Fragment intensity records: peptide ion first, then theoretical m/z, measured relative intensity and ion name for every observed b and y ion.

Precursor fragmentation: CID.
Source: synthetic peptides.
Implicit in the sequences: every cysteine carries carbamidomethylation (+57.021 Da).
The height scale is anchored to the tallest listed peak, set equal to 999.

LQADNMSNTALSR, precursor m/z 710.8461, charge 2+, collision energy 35
242.150|151 <b_2+>,
262.151|132 <y_2+>,
313.187|52 <b_3+>,
375.235|147 <y_3+>,
428.214|72 <b_4+>,
446.272|121 <y_4+>,
497.243|13 <y_9++>,
542.257|43 <b_5+>,
547.320|96 <y_5+>,
554.756|1 <y_10++>,
590.275|20 <y_11++>,
654.304|120 <y_12++>,
661.363|120 <y_6+>,
673.297|148 <b_6+>,
748.395|550 <y_7+>,
760.329|33 <b_7+>,
874.372|27 <b_8+>,
879.435|208 <y_8+>,
975.420|43 <b_9+>,
993.478|237 <y_9+>,
1046.457|67 <b_10+>,
1108.505|236 <y_10+>,
1159.541|127 <b_11+>,
1179.542|999 <y_11+>,
1246.573|31 <b_12+>

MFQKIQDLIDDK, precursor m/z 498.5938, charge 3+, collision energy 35
147.113|6 <y_1+>,
245.629|1 <y_4++>,
262.140|169 <y_2+>,
268.138|1 <b_4++>,
279.116|97 <b_2+>,
302.171|4 <y_5++>,
324.681|2 <b_5++>,
359.685|3 <y_6++>,
377.167|26 <y_3+>,
388.710|15 <b_6++>,
407.175|19 <b_3+>,
423.714|11 <y_7++>,
446.223|35 <b_7++>,
480.256|25 <y_8++>,
490.251|69 <y_4+>,
502.765|9 <b_8++>,
535.270|13 <b_4+>,
544.303|60 <y_9++>,
559.307|20 <b_9++>,
603.335|31 <y_5+>,
608.333|400 <y_10++>,
616.821|188 <b_10++>,
648.354|17 <b_5+>,
674.334|16 <b_11++>,
681.867|999 <y_11++>,
718.362|59 <y_6+>,
776.412|20 <b_6+>,
846.420|8 <y_7+>,
891.439|12 <b_7+>,
959.504|14 <y_8+>,
1004.523|9 <b_8+>,
1087.599|7 <y_9+>,
1117.607|1 <b_9+>

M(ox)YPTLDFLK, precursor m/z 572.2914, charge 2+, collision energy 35
260.197|3 <y_2+>,
311.106|184 <b_2+>,
318.192|1 <y_5++>,
407.265|28 <y_3+>,
408.159|17 <b_3+>,
417.242|80 <y_7++>,
498.774|4 <y_8++>,
509.206|13 <b_4+>,
522.292|25 <y_4+>,
622.291|10 <b_5+>,
635.376|15 <y_5+>,
736.424|26 <y_6+>,
737.317|26 <b_6+>,
833.477|999 <y_7+>,
884.386|5 <b_7+>,
996.540|12 <y_8+>,
997.470|22 <b_8+>

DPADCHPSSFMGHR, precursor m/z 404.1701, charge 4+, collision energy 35
156.593|7 <y_2++>,
167.418|17 <y_4+++>,
175.119|12 <y_1+>,
185.103|132 <y_3++>,
213.087|69 <b_2+>,
216.441|4 <y_5+++>,
250.624|25 <y_4++>,
284.124|60 <b_3+>,
306.813|177 <y_8+++>,
312.178|25 <y_2+>,
324.158|14 <y_5++>,
348.624|24 <b_6++>,
352.500|49 <y_9+++>,
367.674|14 <y_6++>,
369.199|207 <y_3+>,
397.150|8 <b_7++>,
399.151|17 <b_4+>,
411.190|10 <y_7++>,
440.666|4 <b_8++>,
444.185|296 <y_11+++>,
459.716|108 <y_8++>,
467.864|999 <y_12+++>,
484.182|21 <b_9++>,
500.215|149 <y_13+++>,
500.240|149 <y_4+>,
528.246|16 <y_9++>,
557.717|73 <b_10++>,
559.182|18 <b_5+>,
608.261|39 <y_10++>,
623.237|9 <b_11++>,
647.308|5 <y_5+>,
651.748|2 <b_12++>,
665.774|19 <y_11++>,
696.241|19 <b_6+>,
701.293|1 <y_12++>,
720.277|1 <b_13++>,
734.340|8 <y_6+>,
821.372|3 <y_7+>,
918.425|1 <y_8+>,
967.357|1 <b_9+>,
1114.426|1 <b_10+>

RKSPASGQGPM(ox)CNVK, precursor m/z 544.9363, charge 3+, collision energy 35
147.113|3 <y_1+>,
235.148|14 <b_4++>,
246.181|37 <y_2+>,
260.631|9 <y_4++>,
270.666|47 <b_5++>,
285.203|33 <b_2+>,
314.182|55 <b_6++>,
334.149|103 <y_5++>,
342.693|53 <b_7++>,
360.224|54 <y_3+>,
372.235|89 <b_3+>,
382.675|499 <y_6++>,
406.722|387 <b_8++>,
411.186|681 <y_7++>,
435.233|310 <b_9++>,
469.288|12 <b_4+>,
475.215|138 <y_8++>,
483.759|40 <b_10++>,
503.726|205 <y_9++>,
520.255|182 <y_4+>,
540.325|140 <b_5+>,
627.357|138 <b_6+>,
631.287|41 <y_12++>,
637.292|87 <b_12++>,
667.290|105 <y_5+>,
674.803|5 <y_13++>,
684.379|297 <b_7+>,
694.314|93 <b_13++>,
738.850|3 <y_14++>,
743.848|530 <b_14++>,
764.343|712 <y_6+>,
812.437|478 <b_8+>,
821.364|999 <y_7+>,
869.459|151 <b_9+>,
949.423|23 <y_8+>,
1006.444|56 <y_9+>,
1093.476|10 <y_10+>,
1164.514|4 <y_11+>

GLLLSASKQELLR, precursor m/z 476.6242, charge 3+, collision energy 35
171.113|98 <b_2+>,
175.119|16 <y_1+>,
201.147|2 <y_3++>,
265.668|4 <y_4++>,
284.197|194 <b_3+>,
288.203|42 <y_2+>,
329.698|54 <y_5++>,
385.742|73 <b_8++>,
393.745|65 <y_6++>,
397.281|155 <b_4+>,
401.287|88 <y_3+>,
437.261|97 <y_7++>,
449.771|80 <b_9++>,
484.313|28 <b_5+>,
514.293|91 <b_10++>,
516.296|456 <y_9++>,
530.330|81 <y_4+>,
555.350|31 <b_6+>,
570.835|37 <b_11++>,
572.838|426 <y_10++>,
627.377|8 <b_12++>,
629.380|999 <y_11++>,
642.382|26 <b_7+>,
658.388|112 <y_5+>,
685.922|3 <y_12++>,
770.477|42 <b_8+>,
786.483|4 <y_6+>,
873.515|1 <y_7+>,
898.536|6 <b_9+>,
1027.578|4 <b_10+>,
1140.662|1 <b_11+>

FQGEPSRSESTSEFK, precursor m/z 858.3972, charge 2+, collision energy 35
276.134|185 <b_2+>,
294.181|389 <y_2+>,
333.156|63 <b_3+>,
414.193|19 <y_7++>,
423.224|35 <y_3+>,
445.212|59 <b_8++>,
462.198|133 <b_4+>,
509.733|31 <b_9++>,
510.256|145 <y_4+>,
553.249|49 <b_10++>,
559.251|28 <b_5+>,
579.275|15 <y_10++>,
611.304|133 <y_5+>,
627.802|382 <y_11++>,
646.283|17 <b_6+>,
692.323|32 <y_12++>,
698.336|320 <y_6+>,
711.810|83 <b_13++>,
720.834|280 <y_13++>,
784.863|131 <y_14++>,
785.344|148 <b_14++>,
802.384|126 <b_7+>,
827.378|295 <y_7+>,
889.416|39 <b_8+>,
914.410|160 <y_8+>,
1018.459|410 <b_9+>,
1070.511|27 <y_9+>,
1105.491|106 <b_10+>,
1157.543|41 <y_10+>,
1206.539|124 <b_11+>,
1254.596|653 <y_11+>,
1293.571|110 <b_12+>,
1383.639|14 <y_12+>,
1422.613|999 <b_13+>,
1440.660|186 <y_13+>,
1569.682|223 <b_14+>

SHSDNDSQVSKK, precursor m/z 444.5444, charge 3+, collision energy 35
147.113|4 <y_1+>,
225.098|79 <b_2+>,
231.158|5 <y_4++>,
275.208|9 <y_2+>,
295.187|33 <y_5++>,
312.130|68 <b_3+>,
328.617|40 <b_6++>,
338.703|220 <y_6++>,
362.240|42 <y_3+>,
372.133|68 <b_7++>,
396.217|178 <y_7++>,
427.157|999 <b_4+>,
436.162|549 <b_8++>,
453.238|40 <y_8++>,
461.308|160 <y_4+>,
485.697|10 <b_9++>,
510.751|5 <y_9++>,
529.213|14 <b_10++>,
541.200|45 <b_5+>,
554.267|475 <y_10++>,
589.367|72 <y_5+>,
656.227|63 <b_6+>,
676.399|32 <y_6+>,
743.259|27 <b_7+>,
871.318|14 <b_8+>,
970.386|12 <b_9+>

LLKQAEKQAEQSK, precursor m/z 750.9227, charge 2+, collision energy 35
227.175|11 <b_2+>,
234.145|41 <y_2+>,
355.270|43 <b_3+>,
362.203|110 <y_3+>,
406.255|4 <b_7++>,
470.285|13 <b_8++>,
474.243|18 <y_8++>,
483.329|260 <b_4+>,
491.246|130 <y_4+>,
505.803|11 <b_9++>,
554.366|69 <b_5+>,
562.283|223 <y_5+>,
570.325|47 <b_10++>,
573.791|111 <y_10++>,
634.354|103 <b_11++>,
637.839|999 <y_11++>,
677.870|163 <b_12++>,
683.409|241 <b_6+>,
690.342|231 <y_6+>,
694.381|291 <y_12++>,
811.504|144 <b_7+>,
818.437|420 <y_7+>,
939.562|100 <b_8+>,
947.479|313 <y_8+>,
1010.599|122 <b_9+>,
1018.516|602 <y_9+>,
1139.642|310 <b_10+>,
1146.575|414 <y_10+>,
1267.700|171 <b_11+>,
1274.670|84 <y_11+>,
1354.733|39 <b_12+>

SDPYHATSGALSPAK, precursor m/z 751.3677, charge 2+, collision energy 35
218.150|4 <y_2+>,
300.119|14 <b_3+>,
315.203|66 <y_3+>,
322.192|3 <y_7++>,
402.235|51 <y_4+>,
416.232|3 <y_9++>,
430.183|2 <b_8++>,
463.182|26 <b_4+>,
494.212|5 <b_10++>,
515.319|18 <y_5+>,
520.280|188 <y_11++>,
550.754|2 <b_11++>,
586.356|18 <y_6+>,
594.270|5 <b_12++>,
600.241|104 <b_5+>,
642.796|12 <b_13++>,
643.377|59 <y_7+>,
650.338|999 <y_13++>,
671.278|77 <b_6+>,
678.315|13 <b_14++>,
707.852|31 <y_14++>,
730.409|92 <y_8+>,
772.326|37 <b_7+>,
831.457|189 <y_9+>,
859.358|20 <b_8+>,
902.494|268 <y_10+>,
916.380|18 <b_9+>,
987.417|29 <b_10+>,
1039.553|201 <y_11+>,
1100.501|39 <b_11+>,
1187.533|49 <b_12+>,
1202.616|17 <y_12+>,
1299.669|7 <y_13+>,
1355.623|36 <b_14+>

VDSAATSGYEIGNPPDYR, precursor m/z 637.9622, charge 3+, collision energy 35
215.103|24 <b_2+>,
227.108|10 <y_3++>,
275.635|14 <y_4++>,
302.135|36 <b_3+>,
324.161|827 <y_5++>,
338.182|274 <y_2+>,
373.172|35 <b_4+>,
381.182|256 <y_6++>,
409.693|84 <y_7++>,
444.209|32 <b_5+>,
453.209|32 <y_3+>,
466.235|110 <y_8++>,
530.757|160 <y_9++>,
545.257|35 <b_6+>,
550.262|294 <y_4+>,
612.288|96 <y_10++>,
632.289|9 <b_7+>,
647.315|999 <y_5+>,
684.315|39 <y_12++>,
689.310|28 <b_8+>,
734.839|41 <y_13++>,
761.358|297 <y_6+>,
770.357|111 <y_14++>,
805.876|5 <y_15++>,
818.379|273 <y_7+>,
849.392|105 <y_16++>,
852.373|33 <b_9+>,
906.905|19 <y_17++>,
931.463|21 <y_8+>,
981.416|71 <b_10+>,
1060.506|28 <y_9+>,
1094.500|51 <b_11+>,
1151.521|51 <b_12+>,
1265.564|79 <b_13+>,
1280.591|3 <y_11+>

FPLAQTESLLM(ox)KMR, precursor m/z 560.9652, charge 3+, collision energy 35
175.119|7 <y_1+>,
245.128|49 <b_2+>,
291.149|5 <y_4++>,
306.159|14 <y_2+>,
347.691|12 <y_5++>,
358.213|22 <b_3+>,
429.250|23 <b_4+>,
434.254|11 <y_3+>,
447.749|83 <y_7++>,
512.270|999 <y_8++>,
581.290|24 <y_4+>,
626.823|107 <y_10++>,
658.356|7 <b_6+>,
662.342|325 <y_11++>,
694.374|30 <y_5+>,
718.884|737 <y_12++>,
753.888|8 <b_13++>,
767.410|273 <y_13++>,
787.398|19 <b_7+>,
807.458|4 <y_6+>,
874.430|13 <b_8+>,
894.490|15 <y_7+>,
987.515|14 <b_9+>,
1023.533|4 <y_8+>,
1100.599|5 <b_10+>,
1124.580|2 <y_9+>,
1247.634|2 <b_11+>,
1252.639|1 <y_10+>